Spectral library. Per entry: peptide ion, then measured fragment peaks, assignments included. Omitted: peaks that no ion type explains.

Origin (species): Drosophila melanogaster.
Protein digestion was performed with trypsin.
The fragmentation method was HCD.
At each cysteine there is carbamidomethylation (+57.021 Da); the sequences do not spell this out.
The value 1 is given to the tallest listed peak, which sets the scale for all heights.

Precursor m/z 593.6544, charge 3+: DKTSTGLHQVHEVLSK
- 101.072/0.184 "imm Q"
- 102.056/0.096 "imm E"
- 110.072/0.322 "imm H"
- 129.103/1.000 "y1-H2O"
- 130.087/0.107 "y1-NH3"
- 147.114/0.238 "y1"
- 215.140/0.094 "y4-NH3^2"
- 226.120/0.443 "b2-H2O"
- 234.146/0.242 "y2"
- 244.130/0.164 "b2"
- 347.229/0.098 "y3"
- 712.404/0.161 "y6"
- 717.895/0.099 "y13^2"
- 759.414/0.072 "y14-H2O^2"
- 759.911/0.089 "y14-NH3^2"
- 768.415/0.226 "y14^2"
- 811.472/0.109 "y7"
- 939.532/0.114 "y8"
Estimated confidence: 0.99

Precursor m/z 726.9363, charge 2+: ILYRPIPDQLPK
- 101.072/0.045 "imm Q"
- 101.108/0.042 "imm K"
- 129.103/0.858 "y1-H2O"
- 136.077/0.069 "imm Y"
- 147.113/0.151 "y1"
- 199.181/0.080 "a2"
- 226.156/0.193 "y2-H2O"
- 227.176/0.054 "b2"
- 244.167/1.000 "y2"
- 341.147/0.083 "internal-PDQ"
- 357.251/0.062 "y3"
- 468.285/0.043 "y4-NH3"
- 485.311/0.070 "y4"
- 546.345/0.059 "b4"
- 697.390/0.056 "y6"
- 756.479/0.178 "b6"
- 968.560/0.336 "b8"
- 1181.709/0.388 "a10"
- 1209.703/0.431 "b10"
Estimated confidence: 0.99

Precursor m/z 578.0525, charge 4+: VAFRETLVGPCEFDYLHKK
- 102.056/0.197 "imm E"
- 110.072/0.331 "imm H"
- 120.082/1.000 "imm F"
- 129.103/0.874 "y1-H2O"
- 130.087/0.366 "y1-NH3"
- 136.076/0.451 "imm Y"
- 143.119/0.512 "a2"
- 147.114/0.569 "y1"
- 254.151/0.310 "internal-VGP"
- 275.210/0.253 "y2"
- 318.182/0.268 "b3"
- 412.269/0.209 "y3"
- 478.278/0.192 "b9-H2O^2"
- 668.825/0.228 "y10^2"
- 704.377/0.328 "b6"
- 803.447/0.272 "y6"
- 817.463/0.633 "b7"
- 950.523/0.234 "y7"
Estimated confidence: 0.99

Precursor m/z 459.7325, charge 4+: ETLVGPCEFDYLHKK
- 102.056/0.336 "a1"
- 110.072/0.405 "imm H"
- 120.082/0.650 "imm F"
- 129.103/1.000 "y1-H2O"
- 130.087/0.376 "y1-NH3"
- 133.044/0.410 "imm C(cam)"
- 136.076/0.671 "imm Y"
- 147.113/0.590 "y1"
- 213.088/0.281 "b2-H2O"
- 231.100/0.137 "b2"
- 275.209/0.346 "y2"
- 315.113/0.152 "internal-GPC"
- 326.172/0.392 "b3-H2O"
- 344.183/0.167 "b3"
- 344.712/0.250 "y5^2"
- 412.269/0.584 "y3"
- 425.241/0.198 "b4-H2O"
- 475.761/0.219 "y7^2"
- 482.263/0.190 "b5-H2O"
- 500.273/0.136 "b5"
- 525.353/0.297 "y4"
- 531.279/0.338 "y8-H2O^2"
- 620.304/0.246 "y9^2"
- 649.230/0.159 "internal-PCEFD"
- 688.417/0.380 "y5"
- 697.335/0.167 "y11^2"
- 803.444/0.406 "y6"
- 950.514/0.325 "y7"
Estimated confidence: 0.99